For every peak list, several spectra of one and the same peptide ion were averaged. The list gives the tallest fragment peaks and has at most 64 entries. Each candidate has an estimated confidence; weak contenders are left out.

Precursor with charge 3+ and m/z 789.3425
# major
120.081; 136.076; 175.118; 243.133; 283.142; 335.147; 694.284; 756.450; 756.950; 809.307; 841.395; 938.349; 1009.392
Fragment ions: y1 +R = 175.118; y2 +C[+57.0215] = 335.147; y5 +TEE = 694.284; y6 +D = 809.307; y7 +E = 938.349; y8 +A = 1009.392; a2 = 283.142; internal-EL = 243.133; F immonium = 120.081; Y immonium = 136.076
ID: FYQAELEELSFAEDTEEC[+57.0215]R
Estimated probability: 90%
Modified residues: carbamidomethylation on C18 | Elemental formula: C102H148N24O39S | Calculated mass: 2365.0056 Da | Matched intensity: 81% | Stretches of unproven order: F1-F11, T15-E17

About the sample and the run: Source organism: Homo sapiens. Acquired with HCD fragmentation.